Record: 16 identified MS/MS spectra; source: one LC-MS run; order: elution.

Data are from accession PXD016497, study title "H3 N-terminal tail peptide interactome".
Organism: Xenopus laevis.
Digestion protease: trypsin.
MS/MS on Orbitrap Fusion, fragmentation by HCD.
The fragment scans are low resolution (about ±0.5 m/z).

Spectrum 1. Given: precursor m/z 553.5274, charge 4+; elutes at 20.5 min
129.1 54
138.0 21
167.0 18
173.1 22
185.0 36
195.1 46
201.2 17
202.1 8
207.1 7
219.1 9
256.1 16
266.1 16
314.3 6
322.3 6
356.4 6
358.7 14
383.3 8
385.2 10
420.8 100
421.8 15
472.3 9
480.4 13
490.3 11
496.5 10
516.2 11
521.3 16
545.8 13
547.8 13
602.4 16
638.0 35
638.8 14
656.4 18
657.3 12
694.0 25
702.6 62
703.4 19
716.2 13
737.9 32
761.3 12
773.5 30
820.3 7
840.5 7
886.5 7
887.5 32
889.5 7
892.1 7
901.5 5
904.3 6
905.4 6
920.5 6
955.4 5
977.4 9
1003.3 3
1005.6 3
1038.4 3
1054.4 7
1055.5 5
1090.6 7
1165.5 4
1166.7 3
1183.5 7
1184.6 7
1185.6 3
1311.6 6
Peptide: GHAYSVTALKEVDYRGGMEK
Probability correct: 99%
Labelled peaks:
129.1  y1-H2O+
167.0  a2+
195.1  b2+
266.1  b3+
358.7  b7++
420.8  y7++
516.2  b5+
521.3  y5+
602.4  b17+++
656.4  y11++
716.2  b7+
840.5  y7+
892.1  y16++
955.4  y8+
1054.4  y9+
1055.5  y9+ M+1
1165.5  y10-H2O+
1166.7  y10-H2O+ M+1
1183.5  y10+
1311.6  y11+

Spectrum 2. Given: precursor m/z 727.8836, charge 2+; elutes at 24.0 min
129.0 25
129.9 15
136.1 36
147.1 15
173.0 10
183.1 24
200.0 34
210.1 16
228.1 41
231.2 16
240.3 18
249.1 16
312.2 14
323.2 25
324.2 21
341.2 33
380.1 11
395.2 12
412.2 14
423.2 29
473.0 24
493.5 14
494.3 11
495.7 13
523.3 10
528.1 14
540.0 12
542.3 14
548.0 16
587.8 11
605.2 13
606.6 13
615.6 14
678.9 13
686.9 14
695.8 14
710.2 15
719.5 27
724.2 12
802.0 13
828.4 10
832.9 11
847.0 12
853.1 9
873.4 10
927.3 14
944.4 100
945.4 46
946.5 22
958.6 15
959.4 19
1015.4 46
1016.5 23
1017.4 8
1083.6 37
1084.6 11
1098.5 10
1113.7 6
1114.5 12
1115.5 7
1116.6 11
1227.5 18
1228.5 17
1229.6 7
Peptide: QVLVAPGNAGTAGDGK
Probability correct: 99%
Labelled peaks:
129.0  y1-H2O+
147.1  y1+
200.0  a2+
210.1  b2-H2O+
228.1  b2+
323.2  b3-H2O+
341.2  b3+
412.2  a4+
423.2  b4-NH3+
605.2  y7+
927.3  y11-NH3+
944.4  y11+
945.4  y11+ M+1
1015.4  y12+
1016.5  y12+ M+1
1114.5  y13+
1115.5  y13+ M+1
1227.5  y14+
1228.5  y14+ M+1

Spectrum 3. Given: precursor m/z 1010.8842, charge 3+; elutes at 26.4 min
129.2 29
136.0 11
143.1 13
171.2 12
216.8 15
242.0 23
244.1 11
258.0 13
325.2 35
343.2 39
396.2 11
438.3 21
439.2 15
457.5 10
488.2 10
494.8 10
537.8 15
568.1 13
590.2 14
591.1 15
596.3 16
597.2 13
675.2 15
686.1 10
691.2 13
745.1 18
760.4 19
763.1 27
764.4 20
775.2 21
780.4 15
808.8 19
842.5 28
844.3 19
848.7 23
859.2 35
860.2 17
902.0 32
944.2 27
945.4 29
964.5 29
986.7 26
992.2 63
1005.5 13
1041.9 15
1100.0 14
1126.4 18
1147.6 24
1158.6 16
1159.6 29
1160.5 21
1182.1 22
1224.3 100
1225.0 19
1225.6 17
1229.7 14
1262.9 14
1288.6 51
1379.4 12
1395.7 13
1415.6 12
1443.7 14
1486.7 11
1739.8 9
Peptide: AVATIKPAHVLQEKEEQHQIAISAYQK
Probability correct: 99%
Labelled peaks:
136.0  immonium Y
143.1  a2+
171.2  b2+
242.0  b3+
325.2  b4-H2O+
343.2  b4+
438.3  y3+
494.8  b10++
596.3  y5+
780.4  y7+
808.8  b15++
859.2  y22+++
1005.5  b18++
1126.4  b20++
1158.6  y10+
1224.3  y21++
1229.7  b12+
1288.6  y22++
1395.7  y24++
1415.6  y12+
1486.7  b14+

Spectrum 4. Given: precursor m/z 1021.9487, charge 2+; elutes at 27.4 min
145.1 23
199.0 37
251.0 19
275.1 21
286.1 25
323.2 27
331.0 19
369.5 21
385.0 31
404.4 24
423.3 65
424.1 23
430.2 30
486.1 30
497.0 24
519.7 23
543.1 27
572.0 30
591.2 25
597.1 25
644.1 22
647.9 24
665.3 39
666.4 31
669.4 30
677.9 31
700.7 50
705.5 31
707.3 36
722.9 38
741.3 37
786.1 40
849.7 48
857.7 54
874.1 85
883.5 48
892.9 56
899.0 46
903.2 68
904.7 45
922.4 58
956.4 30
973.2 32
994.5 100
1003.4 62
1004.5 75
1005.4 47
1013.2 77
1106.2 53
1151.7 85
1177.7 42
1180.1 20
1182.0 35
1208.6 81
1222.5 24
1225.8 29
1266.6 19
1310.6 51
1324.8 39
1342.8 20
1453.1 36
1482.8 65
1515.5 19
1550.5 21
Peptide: SSESGDGNTGTQTNGLDFQK
Probability correct: 90%
Labelled peaks:
275.1  y2+
286.1  b3-H2O+
430.2  b5-H2O+
707.3  y6+
922.4  y8+
1013.2  parent-H2O++
1151.7  y10+
1208.6  y11+
1222.5  b13+

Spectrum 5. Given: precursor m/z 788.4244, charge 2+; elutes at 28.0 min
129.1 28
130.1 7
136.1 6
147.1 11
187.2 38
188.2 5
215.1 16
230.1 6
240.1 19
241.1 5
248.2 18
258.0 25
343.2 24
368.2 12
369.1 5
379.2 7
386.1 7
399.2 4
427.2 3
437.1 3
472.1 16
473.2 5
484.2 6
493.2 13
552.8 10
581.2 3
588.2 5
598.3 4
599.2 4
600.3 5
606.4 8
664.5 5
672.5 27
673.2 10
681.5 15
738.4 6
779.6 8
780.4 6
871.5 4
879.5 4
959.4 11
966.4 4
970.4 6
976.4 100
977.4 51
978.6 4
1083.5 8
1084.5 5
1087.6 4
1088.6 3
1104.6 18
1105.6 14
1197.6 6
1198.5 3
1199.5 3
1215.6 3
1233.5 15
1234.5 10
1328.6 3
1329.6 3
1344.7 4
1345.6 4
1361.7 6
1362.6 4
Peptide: TLQEKPSSVLNMTK
Probability correct: 99%
Labelled peaks:
129.1  y1-H2O+
147.1  y1+
187.2  a2+
215.1  b2+
230.1  y2-H2O+
248.2  y2+
343.2  b3+
379.2  y3+
472.1  b4+
473.2  b4+ M+1
493.2  y4+
552.8  y10++
588.2  y5-H2O+
600.3  b5+
606.4  y5+
672.5  y12-H2O++
681.5  y12++
779.6  parent-H2O++
871.5  b8+
879.5  y8+
959.4  y9-NH3+
970.4  b9+
976.4  y9+
977.4  y9+ M+1
1083.5  b10+
1084.5  b10+ M+1
1087.6  y10-NH3+
1088.6  y10-NH3+ M+1
1104.6  y10+
1105.6  y10+ M+1
1197.6  b11+
1198.5  b11+ M+1
1215.6  y11-H2O+
1233.5  y11+
1234.5  y11+ M+1
1328.6  b12+
1329.6  b12+ M+1
1344.7  y12-NH3+
1361.7  y12+
1362.6  y12+ M+1

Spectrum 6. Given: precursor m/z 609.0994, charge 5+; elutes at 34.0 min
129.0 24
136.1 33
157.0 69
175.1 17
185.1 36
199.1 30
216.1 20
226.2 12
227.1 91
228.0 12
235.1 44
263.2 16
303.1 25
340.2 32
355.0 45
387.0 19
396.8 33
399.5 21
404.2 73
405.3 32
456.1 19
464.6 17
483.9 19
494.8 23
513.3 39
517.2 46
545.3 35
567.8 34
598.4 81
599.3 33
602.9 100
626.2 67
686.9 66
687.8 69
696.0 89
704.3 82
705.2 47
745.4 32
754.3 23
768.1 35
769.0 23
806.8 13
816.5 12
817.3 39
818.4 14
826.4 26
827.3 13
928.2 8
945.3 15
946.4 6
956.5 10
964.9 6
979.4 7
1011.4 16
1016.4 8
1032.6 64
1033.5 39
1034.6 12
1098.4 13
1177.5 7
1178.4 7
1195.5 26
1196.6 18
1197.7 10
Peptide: QEHQRENGQDVSVPELPSGQTVIGHDGK
Probability correct: 90%
Labelled peaks:
129.0  y1-H2O+
340.2  b5++
456.1  y4+
513.3  y5+
598.4  y12++
626.2  y6+
754.3  b13++
768.1  y15++
817.3  y16++
826.4  y8+
827.3  y8+ M+1
979.4  b8+
1011.4  y10+
1016.4  b18++
1098.4  y11+
1177.5  y12-H2O+
1178.4  y12-H2O+ M+1
1195.5  y12+
1196.6  y12+ M+1

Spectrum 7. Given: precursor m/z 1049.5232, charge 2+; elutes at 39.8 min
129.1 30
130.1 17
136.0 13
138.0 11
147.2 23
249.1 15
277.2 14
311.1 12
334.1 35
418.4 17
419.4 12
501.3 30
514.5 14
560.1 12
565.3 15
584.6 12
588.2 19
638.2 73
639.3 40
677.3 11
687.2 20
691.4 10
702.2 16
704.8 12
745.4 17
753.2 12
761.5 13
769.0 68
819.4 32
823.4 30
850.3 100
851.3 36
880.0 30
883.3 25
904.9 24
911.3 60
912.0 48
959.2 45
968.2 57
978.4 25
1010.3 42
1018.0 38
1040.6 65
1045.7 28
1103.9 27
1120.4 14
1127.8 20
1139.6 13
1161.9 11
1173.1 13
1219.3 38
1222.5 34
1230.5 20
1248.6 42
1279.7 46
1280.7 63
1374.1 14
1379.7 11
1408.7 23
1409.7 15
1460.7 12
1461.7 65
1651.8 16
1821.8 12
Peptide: YLGLDKEGPFKPDHYRY
Probability correct: 99%
Labelled peaks:
249.1  a2+
277.2  b2+
334.1  b3+
501.3  y3+
638.2  y4+
639.3  y4+ M+1
704.8  y11++
753.2  y5+
769.0  y12++
819.4  b7+
850.3  y6+
851.3  y6+ M+1
911.3  y15++
959.2  b16++ or y16-H2O++
968.2  y16++
978.4  y7+
1040.6  parent-H2O++
1120.4  b10+
1222.5  y9+
1230.5  b11-H2O+
1248.6  b11+
1279.7  y10+
1408.7  y11+
1409.7  y11+ M+1
1460.7  b13+
1651.8  y13+
1821.8  y15+

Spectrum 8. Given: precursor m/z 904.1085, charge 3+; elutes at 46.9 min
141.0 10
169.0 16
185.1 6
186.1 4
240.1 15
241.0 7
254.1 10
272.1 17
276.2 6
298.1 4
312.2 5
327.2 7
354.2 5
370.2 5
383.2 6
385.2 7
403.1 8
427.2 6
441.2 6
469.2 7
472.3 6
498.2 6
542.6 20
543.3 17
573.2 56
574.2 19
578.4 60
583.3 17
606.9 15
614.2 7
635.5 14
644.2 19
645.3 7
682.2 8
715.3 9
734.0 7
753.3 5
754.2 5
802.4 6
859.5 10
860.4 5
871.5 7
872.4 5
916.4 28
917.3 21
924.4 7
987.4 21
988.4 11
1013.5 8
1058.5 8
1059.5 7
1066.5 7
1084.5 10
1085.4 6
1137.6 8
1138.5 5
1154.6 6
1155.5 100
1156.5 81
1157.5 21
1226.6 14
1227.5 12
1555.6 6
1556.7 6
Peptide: LASMPSGGAVAAAAGGGSAAPAAGGSAAPAEEK
Probability correct: 99%
Labelled peaks:
185.1  b2+
254.1  b3-H2O+
272.1  b3+
276.2  y2+
385.2  b4-H2O+
403.1  b4+
542.6  b13++
573.2  y5+
574.2  y5+ M+1
578.4  y13++ or b14++
606.9  b15++
635.5  b16++
644.2  y6+ or b7+
715.3  y7+
734.0  b19-H2O++
754.2  b9-H2O+
802.4  y8+
859.5  y9+
860.4  y9+ M+1
871.5  b10+
872.4  b10+ M+1
916.4  y10+
917.3  y10+ M+1
924.4  b11-H2O+
987.4  y11+
988.4  y11+ M+1
1013.5  b12+
1058.5  y12+
1059.5  y12+ M+1
1066.5  b13-H2O+
1084.5  b13+
1085.4  b13+ M+1
1154.6  y29++
1155.5  y13+ or b14+
1226.6  y14+
1227.5  y14+ M+1

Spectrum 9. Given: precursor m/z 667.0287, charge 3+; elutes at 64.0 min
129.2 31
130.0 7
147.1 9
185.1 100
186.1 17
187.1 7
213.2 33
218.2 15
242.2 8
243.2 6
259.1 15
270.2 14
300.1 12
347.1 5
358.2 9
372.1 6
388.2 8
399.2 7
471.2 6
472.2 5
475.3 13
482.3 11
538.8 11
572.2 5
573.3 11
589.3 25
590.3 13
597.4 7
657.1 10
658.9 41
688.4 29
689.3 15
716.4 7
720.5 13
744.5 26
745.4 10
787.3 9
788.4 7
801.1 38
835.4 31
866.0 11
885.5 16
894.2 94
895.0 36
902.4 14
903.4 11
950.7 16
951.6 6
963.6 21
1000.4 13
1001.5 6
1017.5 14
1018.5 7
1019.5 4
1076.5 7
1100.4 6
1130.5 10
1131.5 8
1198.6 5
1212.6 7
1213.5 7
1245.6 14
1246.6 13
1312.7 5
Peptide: VIGELGGKDLDDVVNSGLAK
Probability correct: 99%
Labelled peaks:
129.2  y1-H2O+
147.1  y1+
185.1  a2+
213.2  b2+
218.2  y2+
242.2  a3+
270.2  b3+
388.2  y4+
399.2  b4+
475.3  y5+
572.2  y6-NH3+
589.3  y6+
590.3  y6+ M+1
688.4  y7+
689.3  y7+ M+1
744.5  y15++
787.3  y8+
801.1  y16++
894.2  y18++
902.4  y9+
950.7  y19++
1017.5  y10+
1018.5  y10+ M+1
1130.5  y11+
1131.5  y11+ M+1
1212.6  b12+
1245.6  y12+
1246.6  y12+ M+1

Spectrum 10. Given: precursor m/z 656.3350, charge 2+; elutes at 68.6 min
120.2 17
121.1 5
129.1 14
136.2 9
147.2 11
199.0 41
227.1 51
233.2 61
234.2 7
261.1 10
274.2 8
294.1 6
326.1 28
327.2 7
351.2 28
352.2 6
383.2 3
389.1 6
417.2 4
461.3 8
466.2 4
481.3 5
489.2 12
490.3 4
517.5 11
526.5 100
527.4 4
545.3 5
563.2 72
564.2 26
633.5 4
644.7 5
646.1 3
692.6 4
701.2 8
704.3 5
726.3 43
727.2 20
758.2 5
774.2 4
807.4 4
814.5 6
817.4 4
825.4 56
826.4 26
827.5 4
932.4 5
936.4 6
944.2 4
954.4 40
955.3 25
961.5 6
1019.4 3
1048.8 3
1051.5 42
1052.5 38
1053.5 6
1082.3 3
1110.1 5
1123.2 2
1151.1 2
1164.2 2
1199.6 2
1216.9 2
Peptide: FLPEVYPDGFK
Probability correct: 99%
Labelled peaks:
129.1  y1-H2O+
136.2  immonium Y
147.2  y1+
233.2  a2+
261.1  b2+
294.1  y2+
351.2  y3+
352.2  y3+ M+1
466.2  y4+
517.5  y9-H2O++
526.5  y9++
545.3  y5-H2O+
563.2  y5+
564.2  y5+ M+1
726.3  y6+
727.2  y6+ M+1
807.4  y7-H2O+
825.4  y7+
826.4  y7+ M+1
936.4  y8-H2O+
954.4  y8+
955.3  y8+ M+1
961.5  b8+
1051.5  y9+

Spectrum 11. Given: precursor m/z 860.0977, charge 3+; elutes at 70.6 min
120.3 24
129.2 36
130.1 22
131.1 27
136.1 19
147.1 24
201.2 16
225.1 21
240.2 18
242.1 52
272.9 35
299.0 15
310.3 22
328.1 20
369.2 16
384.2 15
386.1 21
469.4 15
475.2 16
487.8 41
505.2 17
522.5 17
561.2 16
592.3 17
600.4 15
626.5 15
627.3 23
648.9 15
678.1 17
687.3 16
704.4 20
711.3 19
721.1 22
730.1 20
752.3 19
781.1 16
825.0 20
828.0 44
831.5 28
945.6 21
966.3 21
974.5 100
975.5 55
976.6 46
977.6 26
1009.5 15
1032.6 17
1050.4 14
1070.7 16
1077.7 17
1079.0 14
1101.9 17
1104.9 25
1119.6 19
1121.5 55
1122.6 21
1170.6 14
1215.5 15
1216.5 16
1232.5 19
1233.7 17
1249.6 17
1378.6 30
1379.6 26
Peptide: LQSGQLPETFVEQFPYETHTVK
Probability correct: 90%
Labelled peaks:
129.2  y1-H2O+
136.1  immonium Y
147.1  y1+
225.1  b2-NH3+
242.1  b2+
369.2  b4-NH3+
386.1  b4+
487.8  y8++
627.3  b6+
974.5  y8+
975.5  y8+ M+1
1121.5  y9+
1122.6  y9+ M+1
1216.5  b21++
1232.5  y10-NH3+
1233.7  y10-NH3+ M+1
1249.6  y10+
1378.6  y11+
1379.6  y11+ M+1

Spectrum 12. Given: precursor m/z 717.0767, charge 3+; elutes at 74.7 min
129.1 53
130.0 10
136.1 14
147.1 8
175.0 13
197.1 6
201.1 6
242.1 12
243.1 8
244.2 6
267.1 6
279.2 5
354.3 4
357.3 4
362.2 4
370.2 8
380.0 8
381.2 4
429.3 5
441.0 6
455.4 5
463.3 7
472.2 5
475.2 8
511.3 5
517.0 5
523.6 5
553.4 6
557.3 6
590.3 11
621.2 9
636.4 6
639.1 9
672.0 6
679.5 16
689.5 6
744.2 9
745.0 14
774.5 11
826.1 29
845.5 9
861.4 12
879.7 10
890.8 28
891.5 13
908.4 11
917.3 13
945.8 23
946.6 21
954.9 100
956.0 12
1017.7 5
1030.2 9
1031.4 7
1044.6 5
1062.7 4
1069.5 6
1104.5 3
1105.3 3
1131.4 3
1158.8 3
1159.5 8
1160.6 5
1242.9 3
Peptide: LKQEYFVVAASLQDIIRR
Probability correct: 90%
Labelled peaks:
136.1  immonium Y
175.0  y1+
242.1  b2+
279.2  y4++
370.2  b3+
557.3  y4+
621.2  y11++
679.5  y17+++
744.2  y13++
826.1  y14++
890.8  y15++
891.5  b7-NH3+
908.4  b7+
954.9  y16++

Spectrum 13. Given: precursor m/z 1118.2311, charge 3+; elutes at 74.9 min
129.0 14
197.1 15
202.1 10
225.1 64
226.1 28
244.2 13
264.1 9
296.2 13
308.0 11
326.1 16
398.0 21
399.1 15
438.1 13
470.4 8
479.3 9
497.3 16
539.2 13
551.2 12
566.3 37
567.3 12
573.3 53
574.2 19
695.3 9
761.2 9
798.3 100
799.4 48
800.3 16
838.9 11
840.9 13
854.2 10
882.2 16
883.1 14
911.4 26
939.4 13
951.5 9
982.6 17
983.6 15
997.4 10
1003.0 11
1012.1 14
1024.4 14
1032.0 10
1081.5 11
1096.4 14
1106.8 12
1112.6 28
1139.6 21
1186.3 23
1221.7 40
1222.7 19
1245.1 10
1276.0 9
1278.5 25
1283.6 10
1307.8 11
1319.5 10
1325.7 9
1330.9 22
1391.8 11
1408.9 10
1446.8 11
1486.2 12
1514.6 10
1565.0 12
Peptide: SHTGGVSLDAVDLHGAYTIQGQYAIPQPDLTK
Probability correct: 99%
Labelled peaks:
129.0  y1-H2O+
197.1  a2+
225.1  b2+
308.0  b3-H2O+
326.1  b3+
539.2  b6+
573.3  y5+
574.2  y5+ M+1
695.3  b14++ or y19-H2O+++
798.3  y7+
799.4  y7+ M+1
840.9  b17++
854.2  b9+
911.4  y8+
982.6  y9+ or y18++
1003.0  b20-H2O++
1012.1  b20++
1024.4  b11+
1112.6  parent-H2O+++
1139.6  b12+
1186.3  b23++
1221.7  b24++
1278.5  b25++
1307.8  y24++
1330.9  y12+
1446.8  b15+
1486.2  y28++
1514.6  y29++
1565.0  y30++

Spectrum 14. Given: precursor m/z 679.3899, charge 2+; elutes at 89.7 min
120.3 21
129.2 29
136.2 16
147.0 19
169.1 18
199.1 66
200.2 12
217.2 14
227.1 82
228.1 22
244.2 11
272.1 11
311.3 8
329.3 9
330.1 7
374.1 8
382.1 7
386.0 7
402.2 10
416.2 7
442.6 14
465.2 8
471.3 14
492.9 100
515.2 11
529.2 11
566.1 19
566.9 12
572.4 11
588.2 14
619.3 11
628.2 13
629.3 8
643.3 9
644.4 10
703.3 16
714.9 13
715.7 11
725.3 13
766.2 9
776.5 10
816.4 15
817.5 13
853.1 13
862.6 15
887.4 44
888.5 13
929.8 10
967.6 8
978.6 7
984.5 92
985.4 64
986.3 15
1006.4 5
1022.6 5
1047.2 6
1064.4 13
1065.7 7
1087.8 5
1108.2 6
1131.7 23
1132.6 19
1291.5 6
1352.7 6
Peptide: LLFPALDDNVLK
Probability correct: 99%
Labelled peaks:
147.0  y1+
199.1  a2+
227.1  b2+
374.1  b3+
471.3  b4+
492.9  y9++
588.2  y5+
703.3  y6+
816.4  y7+
887.4  y8+
888.5  y8+ M+1
984.5  y9+
985.4  y9+ M+1
1131.7  y10+
1132.6  y10+ M+1

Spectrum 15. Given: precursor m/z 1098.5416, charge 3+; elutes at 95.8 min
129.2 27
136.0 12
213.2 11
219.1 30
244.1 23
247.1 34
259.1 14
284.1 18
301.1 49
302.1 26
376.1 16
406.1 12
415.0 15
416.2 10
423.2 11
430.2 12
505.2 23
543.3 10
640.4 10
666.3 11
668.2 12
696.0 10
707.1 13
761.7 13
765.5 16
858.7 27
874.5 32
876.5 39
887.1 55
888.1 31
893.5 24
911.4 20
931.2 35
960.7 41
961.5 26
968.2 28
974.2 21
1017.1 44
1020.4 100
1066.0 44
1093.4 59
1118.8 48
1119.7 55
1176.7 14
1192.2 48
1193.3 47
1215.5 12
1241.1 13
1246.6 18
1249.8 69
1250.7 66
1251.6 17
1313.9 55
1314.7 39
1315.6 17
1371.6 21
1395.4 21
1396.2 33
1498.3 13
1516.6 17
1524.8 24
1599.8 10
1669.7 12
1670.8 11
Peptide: VFEEYKDFSTQFGPVECLNTRLFLEGPK
Probability correct: 99%
Labelled peaks:
129.2  y1-H2O+
136.0  immonium Y
219.1  a2+
244.1  y2+
247.1  b2+
284.1  y3-NH3+
301.1  y3+
376.1  b3+
430.2  y4+
505.2  b4+
543.3  y5+
640.4  a5+
668.2  b5+
696.0  y12++
761.7  b12++
858.7  y15++
876.5  y23+++
887.1  y16++
893.5  b7-H2O+
911.4  b7+
960.7  y17++
1118.8  y20++
1192.2  y21++
1246.6  b10+
1249.8  y22++
1313.9  y23++
1395.4  y24++
1516.6  b26-H2O++

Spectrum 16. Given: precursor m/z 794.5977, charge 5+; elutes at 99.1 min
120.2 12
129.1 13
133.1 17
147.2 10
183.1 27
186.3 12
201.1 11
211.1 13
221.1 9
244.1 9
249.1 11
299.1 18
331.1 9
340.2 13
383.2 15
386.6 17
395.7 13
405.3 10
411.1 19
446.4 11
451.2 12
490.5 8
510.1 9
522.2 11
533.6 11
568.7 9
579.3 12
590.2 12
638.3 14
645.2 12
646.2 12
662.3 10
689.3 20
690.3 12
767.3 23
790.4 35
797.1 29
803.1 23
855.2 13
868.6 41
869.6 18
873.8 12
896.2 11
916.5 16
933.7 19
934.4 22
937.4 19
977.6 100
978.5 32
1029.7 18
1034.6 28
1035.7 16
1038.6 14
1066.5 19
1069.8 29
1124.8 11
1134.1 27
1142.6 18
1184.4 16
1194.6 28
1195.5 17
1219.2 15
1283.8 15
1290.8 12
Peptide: SRGMGTVTFEQPIEAVQAISMFNGQFLFDRPMHVK
Probability correct: 99%
Labelled peaks:
120.2  immonium F
129.1  y1-H2O+
147.2  y1+
244.1  b2+
383.2  y3+
395.7  b8++
590.2  b6+
689.3  b7+
767.3  y6+ or b14++
790.4  b8+
803.1  b15++
868.6  y14++
916.5  b17++
937.4  b9+
977.6  y16++
1066.5  b10+
1069.8  y18++
1142.6  y9+
1194.6  b11+
1195.5  b11+ M+1